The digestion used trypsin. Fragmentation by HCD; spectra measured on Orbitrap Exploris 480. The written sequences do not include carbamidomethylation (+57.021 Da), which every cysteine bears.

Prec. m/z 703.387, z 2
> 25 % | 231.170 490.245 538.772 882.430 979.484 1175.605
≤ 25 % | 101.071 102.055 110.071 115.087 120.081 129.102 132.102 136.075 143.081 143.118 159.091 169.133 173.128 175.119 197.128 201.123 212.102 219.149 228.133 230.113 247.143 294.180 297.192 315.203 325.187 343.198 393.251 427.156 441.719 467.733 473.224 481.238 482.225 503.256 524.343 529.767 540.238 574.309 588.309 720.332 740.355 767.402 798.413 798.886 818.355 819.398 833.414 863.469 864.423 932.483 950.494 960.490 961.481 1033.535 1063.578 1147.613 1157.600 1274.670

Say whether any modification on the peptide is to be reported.
Negative.

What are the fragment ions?
132.10 → y1
231.17 → y2
524.34 → y5
863.47 → y8
950.49 → y9
1063.58 → y10
143.08 → b2
230.11 → b3
343.20 → b4
767.40 → b8
882.43 → b9
441.72 → b9++
979.48 → b10
490.25 → b10++
538.77 → b11++
1175.61 → b12
588.31 → b12++
1274.67 → b13
932.48 → y9-H2O
212.10 → b3-H2O
325.19 → b4-H2O
864.42 → b9-H2O
961.48 → b10-H2O
481.24 → b10-H2O++
529.77 → b11-H2O++
1157.60 → b12-H2O
115.09 → a2
315.20 → a4
1147.61 → a12
169.13 → internal PV-CO
173.13 → internal SI-CO
197.13 → internal PV
201.12 → internal SI
294.18 → internal PPV
393.25 → internal PPVV
427.16 → internal SSHD
110.07 → immonium H

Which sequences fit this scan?
AASILSSHDPPVVL
How sure: confident
Lower-ranked matches: nothing close

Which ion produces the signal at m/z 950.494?
m/z 950.494 is identified as y9, representing the last 9 residues (SSHDPPVVL), charge 1+.

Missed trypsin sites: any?
No, none.

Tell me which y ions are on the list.
y1, y2, y5, y8, y9 and y10.

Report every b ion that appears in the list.
b2, b3, b4, b8, b9, b10, b11, b12 and b13.